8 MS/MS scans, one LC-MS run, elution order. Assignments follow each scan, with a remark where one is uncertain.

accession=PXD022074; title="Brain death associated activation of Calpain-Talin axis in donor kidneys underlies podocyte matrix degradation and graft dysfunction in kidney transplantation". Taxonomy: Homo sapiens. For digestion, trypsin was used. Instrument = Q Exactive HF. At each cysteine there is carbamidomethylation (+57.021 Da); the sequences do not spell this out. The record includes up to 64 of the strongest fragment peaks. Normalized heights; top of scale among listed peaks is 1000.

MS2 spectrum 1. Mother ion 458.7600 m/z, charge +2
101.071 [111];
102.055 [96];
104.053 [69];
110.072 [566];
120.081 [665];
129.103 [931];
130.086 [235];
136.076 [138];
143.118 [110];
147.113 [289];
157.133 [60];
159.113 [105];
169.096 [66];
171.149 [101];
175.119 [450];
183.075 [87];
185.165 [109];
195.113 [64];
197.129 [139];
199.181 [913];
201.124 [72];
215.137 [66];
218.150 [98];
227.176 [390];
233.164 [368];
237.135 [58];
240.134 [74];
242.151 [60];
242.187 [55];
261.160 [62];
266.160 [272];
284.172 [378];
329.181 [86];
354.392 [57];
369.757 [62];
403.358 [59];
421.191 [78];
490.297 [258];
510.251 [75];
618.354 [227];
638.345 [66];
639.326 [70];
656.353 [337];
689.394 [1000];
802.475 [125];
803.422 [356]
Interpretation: IFCLVHK
Probability: 0.85
Close rivals: something else (0.15)
PTMs: only the fixed ones
Residues the ladder does not order: L4-V5
What each peak is: imm. H = 110.072, imm. F = 120.081, y1-H2O = 129.103, y1-NH3 = 130.086, y1 = 147.113, a2 = 233.164, b2 = 261.160, y2-H2O = 266.160, y2 = 284.172, b3 = 421.191, int. CLVH = 510.251, y5-NH3 = 639.326, y5 = 656.353, y6 = 803.422

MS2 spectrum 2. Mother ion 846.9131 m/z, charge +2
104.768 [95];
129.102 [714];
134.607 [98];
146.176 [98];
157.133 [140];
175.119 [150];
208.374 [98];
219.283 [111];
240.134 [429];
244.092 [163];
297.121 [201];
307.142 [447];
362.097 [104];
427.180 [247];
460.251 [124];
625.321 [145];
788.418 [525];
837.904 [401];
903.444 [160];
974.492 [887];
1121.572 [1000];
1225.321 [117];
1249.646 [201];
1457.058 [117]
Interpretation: ENAEKFADTVQGEVR
Probability: 0.99
PTMs: none
Protein match: Ketimine reductase mu-crystallin (CRYM, Q14894)
Protein's organism: Homo sapiens
Residues the ladder does not order: E1-N2, A3-E4, T9-Q11, G12-V14
What each peak is: y1 = 175.119, b2 = 244.092, b3-H2O = 297.121, y4 = 460.251, y11^2 = 625.321, y7 = 788.418, prec-H2O^2 = 837.904, y8 = 903.444, y9 = 974.492, y10 = 1121.572, y11 = 1249.646

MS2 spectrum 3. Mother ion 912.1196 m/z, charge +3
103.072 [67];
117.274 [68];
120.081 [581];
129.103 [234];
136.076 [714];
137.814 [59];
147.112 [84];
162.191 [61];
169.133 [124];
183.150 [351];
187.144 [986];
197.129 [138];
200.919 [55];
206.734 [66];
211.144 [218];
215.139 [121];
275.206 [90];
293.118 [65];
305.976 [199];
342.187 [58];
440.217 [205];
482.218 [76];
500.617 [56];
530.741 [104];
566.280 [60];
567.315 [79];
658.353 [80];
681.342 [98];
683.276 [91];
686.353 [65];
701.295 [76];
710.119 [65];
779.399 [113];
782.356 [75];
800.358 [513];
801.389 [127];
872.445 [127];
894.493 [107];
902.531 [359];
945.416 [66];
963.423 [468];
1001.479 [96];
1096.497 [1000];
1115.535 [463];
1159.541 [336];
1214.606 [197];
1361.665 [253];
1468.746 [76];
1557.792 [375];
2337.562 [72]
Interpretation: TIPLGGDCTVYPVFVNEAAYYEKK
Probability: 0.90
PTMs: only the fixed ones
Protein match: Aspartoacylase (ASPA, P45381)
Protein's organism: Homo sapiens
Residues the ladder does not order: T1-I2, P3-Y11, P12-V13, A18-Y20, Y21-E22
What each peak is: imm. F = 120.081, y1-H2O = 129.103, imm. Y = 136.076, y1 = 147.112, int. IP-CO = 183.150, a2 = 187.144, b2-H2O = 197.129, int. IP = 211.144, b2 = 215.139, y2 = 275.206, int. PLGGD = 440.217, y4 = 567.315, y11^2 = 681.342, int. PVFVNE = 686.353, y13^2 = 779.399, y7 = 872.445, y8 = 1001.479, y9 = 1115.535, b11-H2O = 1159.541, y10 = 1214.606, y11 = 1361.665, y13 = 1557.792

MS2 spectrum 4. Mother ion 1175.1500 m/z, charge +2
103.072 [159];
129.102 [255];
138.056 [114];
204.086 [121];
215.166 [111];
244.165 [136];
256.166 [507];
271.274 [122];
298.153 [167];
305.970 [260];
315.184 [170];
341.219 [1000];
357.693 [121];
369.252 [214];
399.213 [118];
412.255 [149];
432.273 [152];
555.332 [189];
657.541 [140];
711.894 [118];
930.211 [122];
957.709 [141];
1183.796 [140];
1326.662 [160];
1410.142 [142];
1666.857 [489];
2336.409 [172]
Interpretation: AAILWKPGAPFSIEEVEVAPPK
Probability: 0.90
PTMs: none
Protein match: Alcohol dehydrogenase 6 (ADH6, P28332)
Protein's organism: Homo sapiens
Residues the ladder does not order: A1-I3, P7-V18, P21-K22
What each peak is: y1-H2O = 129.102, y2 = 244.165, b3 = 256.166, int. WK = 315.184, y3 = 341.219, b4 = 369.252, y4 = 412.255, b5 = 555.332, y16 = 1666.857

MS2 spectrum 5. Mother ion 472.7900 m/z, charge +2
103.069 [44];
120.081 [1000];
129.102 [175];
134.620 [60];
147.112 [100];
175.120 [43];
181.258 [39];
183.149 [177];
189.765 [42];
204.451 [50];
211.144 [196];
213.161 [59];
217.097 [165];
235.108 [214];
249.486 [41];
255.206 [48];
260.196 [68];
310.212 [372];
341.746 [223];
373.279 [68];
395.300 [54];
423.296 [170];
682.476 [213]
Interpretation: unassigned

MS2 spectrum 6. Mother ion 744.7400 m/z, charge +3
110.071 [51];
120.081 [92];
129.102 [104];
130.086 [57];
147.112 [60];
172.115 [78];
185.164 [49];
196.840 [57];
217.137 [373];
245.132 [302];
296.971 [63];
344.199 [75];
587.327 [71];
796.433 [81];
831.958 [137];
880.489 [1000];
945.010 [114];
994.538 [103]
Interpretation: MLVEPACGAALAAIYSGLLRR
Probability: 0.90
PTMs: only the fixed ones
Protein match: Serine dehydratase-like (SDSL, Q96GA7)
Protein's organism: Homo sapiens
Residues the ladder does not order: M1-L2, C7-R21
What each peak is: a2 = 217.137, b2 = 245.132, b3 = 344.199, y15^2 = 796.433, y16^2 = 831.958, y17^2 = 880.489, y18^2 = 945.010, y19^2 = 994.538

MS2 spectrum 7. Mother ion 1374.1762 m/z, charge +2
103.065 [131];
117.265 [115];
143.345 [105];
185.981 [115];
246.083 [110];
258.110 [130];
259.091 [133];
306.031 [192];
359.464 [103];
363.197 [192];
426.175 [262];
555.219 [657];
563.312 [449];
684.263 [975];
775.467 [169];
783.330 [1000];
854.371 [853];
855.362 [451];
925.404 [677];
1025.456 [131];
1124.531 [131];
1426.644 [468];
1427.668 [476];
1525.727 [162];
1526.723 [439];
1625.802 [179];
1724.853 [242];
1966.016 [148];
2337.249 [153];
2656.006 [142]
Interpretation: (pyro)-QWQEEVAAVVVVGSCMTDLVSLTSR
Probability: 0.90
PTMs: cyclisation to pyroglutamate on the N-terminus
Protein match: Ribokinase (RBKS, Q9H477)
Protein's organism: Homo sapiens
Residues the ladder does not order: Q1-Q3, G13-D18, L19-V20, S21-L22, T23-R25
What each peak is: int. QE = 258.110, int. EE = 259.091, y3 = 363.197, b3 = 426.175, b4 = 555.219, y5 = 563.312, b5 = 684.263, y7 = 775.467, b6 = 783.330, b7 = 854.371, b8 = 925.404, y13 = 1426.644, y14 = 1525.727

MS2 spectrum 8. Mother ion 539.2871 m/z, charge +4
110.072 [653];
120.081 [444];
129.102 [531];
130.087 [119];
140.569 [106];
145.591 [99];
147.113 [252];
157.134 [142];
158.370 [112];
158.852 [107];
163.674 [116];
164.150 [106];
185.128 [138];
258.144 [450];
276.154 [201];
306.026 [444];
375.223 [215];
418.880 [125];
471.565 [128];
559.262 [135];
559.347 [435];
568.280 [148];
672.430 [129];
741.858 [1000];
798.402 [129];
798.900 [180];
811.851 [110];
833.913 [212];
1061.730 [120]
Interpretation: NRFWKEHHFEAIALVEK
Probability: 0.90
PTMs: none
Protein match: Aflatoxin B1 aldehyde reductase member 2 (AKR7A2, O43488)
Protein's organism: Homo sapiens
Residues the ladder does not order: N1-H8, F9-A11
What each peak is: imm. H = 110.072, imm. F = 120.081, y1-H2O = 129.102, y1-NH3 = 130.087, y1 = 147.113, int. AI-CO = 157.134, int. AI = 185.128, y2-H2O = 258.144, y2 = 276.154, y3 = 375.223, y5 = 559.347, b8^2 = 568.280, y6 = 672.430, b11^2 = 741.858, b12^2 = 798.402, b12^2 M+1 = 798.900, b13^2 = 833.913